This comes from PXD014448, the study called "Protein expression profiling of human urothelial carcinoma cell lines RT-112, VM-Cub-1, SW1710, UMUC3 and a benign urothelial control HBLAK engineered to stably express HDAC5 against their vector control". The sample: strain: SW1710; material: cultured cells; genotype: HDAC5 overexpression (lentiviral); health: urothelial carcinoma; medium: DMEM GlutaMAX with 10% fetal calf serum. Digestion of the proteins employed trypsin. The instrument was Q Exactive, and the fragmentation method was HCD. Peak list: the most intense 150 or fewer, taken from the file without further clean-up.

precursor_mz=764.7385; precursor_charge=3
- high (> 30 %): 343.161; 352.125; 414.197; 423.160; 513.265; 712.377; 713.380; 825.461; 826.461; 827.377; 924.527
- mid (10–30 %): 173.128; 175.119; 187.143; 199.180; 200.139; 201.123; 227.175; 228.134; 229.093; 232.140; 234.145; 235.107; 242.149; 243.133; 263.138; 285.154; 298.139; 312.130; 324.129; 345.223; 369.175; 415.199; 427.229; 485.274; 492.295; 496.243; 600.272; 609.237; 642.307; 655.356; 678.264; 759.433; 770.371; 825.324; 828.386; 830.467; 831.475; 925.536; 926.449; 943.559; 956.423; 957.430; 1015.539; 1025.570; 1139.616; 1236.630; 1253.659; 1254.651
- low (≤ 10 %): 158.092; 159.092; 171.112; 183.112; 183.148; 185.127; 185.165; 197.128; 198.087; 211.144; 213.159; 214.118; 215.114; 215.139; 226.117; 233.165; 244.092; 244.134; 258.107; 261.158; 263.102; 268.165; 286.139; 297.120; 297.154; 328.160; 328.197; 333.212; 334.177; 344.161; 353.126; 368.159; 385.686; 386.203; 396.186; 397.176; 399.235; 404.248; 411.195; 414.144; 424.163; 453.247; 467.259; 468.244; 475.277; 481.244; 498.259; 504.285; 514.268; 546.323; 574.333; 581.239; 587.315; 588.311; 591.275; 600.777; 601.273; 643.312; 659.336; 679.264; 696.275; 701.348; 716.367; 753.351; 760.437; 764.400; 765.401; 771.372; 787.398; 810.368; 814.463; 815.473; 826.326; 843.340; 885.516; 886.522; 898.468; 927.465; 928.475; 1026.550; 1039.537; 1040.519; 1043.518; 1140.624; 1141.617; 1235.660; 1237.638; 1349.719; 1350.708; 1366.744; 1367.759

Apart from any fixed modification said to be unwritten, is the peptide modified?
Yes - carbamidomethylation on the N-terminus.

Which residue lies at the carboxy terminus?
Arginine, R.

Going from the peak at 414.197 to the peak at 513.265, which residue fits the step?
The two peaks differ by 99.068; this matches valine (V), residue mass 99.068.

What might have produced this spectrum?
[+57.0215]-LGDAVEQGVINNTVLGYFIGR (high, 90%)

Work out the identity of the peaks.
825.461 is y(7), 712.377 is y(6), 414.197 is b(4), 343.161 is b(3), 713.380 is y(6) isotope, 826.461 is y(7) isotope, 513.265 is b(5), 924.527 is y(8), 175.119 is y(1), 228.134 is b(2), 642.307 is b(6), 925.536 is y(8) isotope, 232.140 is y(2), 485.274 is a(5), 1253.659 is y(11), 1025.570 is y(9), 492.295 is y(4), 201.123 is internal TV, 655.356 is y(5), 926.449 is b(9), 1236.630 is y(11)-NH3, 1139.616 is y(10), 200.139 is a(2), 415.199 is b(4) isotope, 770.371 is b(7), 173.128 is internal TV-CO, 285.154 is internal QGV, 345.223 is y(3), 229.093 is internal NN, 368.159 is internal GYF, 334.177 is internal LGY, 183.112 is internal TV-H2O, 643.312 is b(6) isotope, 233.165 is internal FI-CO, 1366.744 is y(12), 1039.537 is b(10), 1237.638 is y(11)-NH3 isotope, 171.112 is b(1), 328.197 is y(3)-NH3, 514.268 is b(5) isotope, 158.092 is y(1)-NH3, 386.203 is a(4), 396.186 is b(4)-H2O, 244.092 is internal GDA, 1235.660 is y(11)-H2O, 771.372 is b(7) isotope, 185.165 is internal VI-CO, 1349.719 is y(12)-NH3, 258.107 is internal EQ, 261.158 is internal FI, 344.161 is b(3) isotope, 810.368 is b(8)-NH3, 504.285 is y(9)-H2O(2+), 286.139 is internal DAV, 213.159 is internal VI, 215.114 is y(2)-NH3, 1140.624 is y(10) isotope, 481.244 is internal LGYF

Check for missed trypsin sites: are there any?
No missed cleavages.

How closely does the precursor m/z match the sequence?
The calculated m/z equals 764.7376; accordingly, the error equals +1.2 ppm.

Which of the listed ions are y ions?
y1, y2, y3, y4, y5, y6, y7, y8, y9, y10, y11 and y12.